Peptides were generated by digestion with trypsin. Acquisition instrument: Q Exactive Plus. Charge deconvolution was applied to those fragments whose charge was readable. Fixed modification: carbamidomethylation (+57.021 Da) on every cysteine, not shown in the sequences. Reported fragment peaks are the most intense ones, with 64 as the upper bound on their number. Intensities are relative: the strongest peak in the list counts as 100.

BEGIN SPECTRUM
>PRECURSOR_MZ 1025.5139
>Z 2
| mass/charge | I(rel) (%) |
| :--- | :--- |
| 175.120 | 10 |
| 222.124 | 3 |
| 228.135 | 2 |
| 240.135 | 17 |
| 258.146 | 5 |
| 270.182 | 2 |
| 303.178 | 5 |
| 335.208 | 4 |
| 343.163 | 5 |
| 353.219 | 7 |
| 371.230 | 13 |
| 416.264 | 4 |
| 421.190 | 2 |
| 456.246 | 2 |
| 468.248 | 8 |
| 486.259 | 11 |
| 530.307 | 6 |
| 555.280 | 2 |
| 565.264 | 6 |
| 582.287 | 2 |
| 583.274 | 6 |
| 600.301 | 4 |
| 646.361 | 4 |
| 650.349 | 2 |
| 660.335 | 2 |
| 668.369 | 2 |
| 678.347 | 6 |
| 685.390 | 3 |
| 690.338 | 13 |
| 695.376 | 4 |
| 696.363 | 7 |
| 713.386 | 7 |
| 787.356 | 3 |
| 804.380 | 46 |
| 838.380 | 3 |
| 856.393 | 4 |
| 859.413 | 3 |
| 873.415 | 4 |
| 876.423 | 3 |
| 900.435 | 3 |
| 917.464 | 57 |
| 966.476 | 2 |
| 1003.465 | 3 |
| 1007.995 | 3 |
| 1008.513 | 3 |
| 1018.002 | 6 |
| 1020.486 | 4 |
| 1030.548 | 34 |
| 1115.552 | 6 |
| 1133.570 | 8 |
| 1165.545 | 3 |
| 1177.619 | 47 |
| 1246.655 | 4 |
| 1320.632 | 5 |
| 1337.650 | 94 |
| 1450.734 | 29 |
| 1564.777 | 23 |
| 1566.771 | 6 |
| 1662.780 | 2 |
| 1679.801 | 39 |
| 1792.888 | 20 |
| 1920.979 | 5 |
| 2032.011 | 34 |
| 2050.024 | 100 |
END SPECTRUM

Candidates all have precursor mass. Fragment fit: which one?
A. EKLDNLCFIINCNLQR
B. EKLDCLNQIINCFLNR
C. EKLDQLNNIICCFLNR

Which one? A, EKLDNLCFIINCNLQR. Matched b and y ions: 24 for A, 10 for B and 8 for C.

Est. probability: 99%
Explained peaks: y(1) (175.120); internal NL (228.135); b(2)-18 (240.135); b(2) (258.146); y(2) (303.178); internal LDN (343.163); b(3)-18 (353.219); b(3) (371.230); y(3) (416.264); internal LCF (421.190); internal LDNL (456.246); b(4)-18 (468.248); b(4) (486.259); y(4) (530.307); b(5)-18 (582.287); b(5)-17 (583.274); b(5) (600.301); a(6) (685.390); y(5) (690.338); b(6)-18 (695.376); b(6)-17 (696.363); b(6) (713.386); y(6)-17 (787.356); y(6) (804.380); b(7)-17 (856.393); b(7) (873.415); y(7)-17 (900.435); y(7) (917.464); b(8)-17 (1003.465); b(8) (1020.486); y(8) (1030.548); b(9)-18 (1115.552); b(9) (1133.570); y(9) (1177.619); b(10) (1246.655); y(10)-17 (1320.632); y(10) (1337.650); y(11) (1450.734); y(12) (1564.777); y(13)-17 (1662.780); y(13) (1679.801); y(14) (1792.888); y(15) (1920.979); precursor (2050.024)